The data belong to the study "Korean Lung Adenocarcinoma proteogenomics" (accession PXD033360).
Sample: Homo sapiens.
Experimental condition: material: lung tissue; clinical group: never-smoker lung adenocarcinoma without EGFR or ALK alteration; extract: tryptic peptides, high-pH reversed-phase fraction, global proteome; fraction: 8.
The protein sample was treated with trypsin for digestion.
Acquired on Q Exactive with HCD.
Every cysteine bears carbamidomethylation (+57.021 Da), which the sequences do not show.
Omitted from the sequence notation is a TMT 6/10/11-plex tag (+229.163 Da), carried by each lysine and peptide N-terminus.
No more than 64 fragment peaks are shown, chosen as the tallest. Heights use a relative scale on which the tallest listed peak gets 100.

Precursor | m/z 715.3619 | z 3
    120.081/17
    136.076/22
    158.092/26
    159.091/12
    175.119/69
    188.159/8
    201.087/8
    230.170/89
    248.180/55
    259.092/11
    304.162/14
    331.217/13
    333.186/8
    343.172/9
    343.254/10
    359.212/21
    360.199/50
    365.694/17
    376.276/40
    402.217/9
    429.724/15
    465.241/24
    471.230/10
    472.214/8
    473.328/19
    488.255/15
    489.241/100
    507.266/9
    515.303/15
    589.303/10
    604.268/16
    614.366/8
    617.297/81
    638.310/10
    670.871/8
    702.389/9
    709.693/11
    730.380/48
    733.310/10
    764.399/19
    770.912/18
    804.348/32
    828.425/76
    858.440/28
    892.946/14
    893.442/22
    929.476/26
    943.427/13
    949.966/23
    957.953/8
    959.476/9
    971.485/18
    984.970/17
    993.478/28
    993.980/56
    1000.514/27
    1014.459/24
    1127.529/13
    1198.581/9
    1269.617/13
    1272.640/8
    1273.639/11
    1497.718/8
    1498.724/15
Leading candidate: EEELQAALARAEDEGGAR
Assignment confidence: 0.99
Modifications: only the fixed ones
Chemical formula: C85[13C]4H147N26[15N]O34
Monoisotopic mass: 2143.0708 Da
Protein match: Myosin-14 (MYH14, Q7Z406)
Taxon: Homo sapiens
Peak assignments:
| m/z | ion |
|---|---|
| 489.241 | y5 |
| 230.170 | whole tag |
| 617.297 | b3 |
| 828.425 | b13++ |
| 175.119 | y1 |
| 360.199 | y4 |
| 730.380 | b4 |
| 804.348 | y8 |
| 858.440 | b5 |
| 1000.514 | b7 |
| 158.092 | y1-NH3 |
| 929.476 | b6 |
| 1014.459 | y10-NH3 |
| 949.966 | b16++ |
| 893.442 | y17++ |
| 359.212 | b1 |
| 764.399 | y15++ |
| 770.912 | b12++ |
| 604.268 | y6 |
| 488.255 | b2 |
| 892.946 | b14++ |
| 1269.617 | y13-NH3 |
| 943.427 | y9-NH3 |
| 331.217 | a1 |
| 259.092 | int EE |
| 709.693 | prec-NH3+++ |
| 733.310 | y7 |
| 471.230 | y5-H2O |
| 589.303 | a3 |
| 702.389 | a4 |
| 343.172 | y4-NH3 |
| 1198.581 | y12-NH3 |
| 201.087 | int AE |
| 670.871 | b10++ |
| 472.214 | y5-NH3 |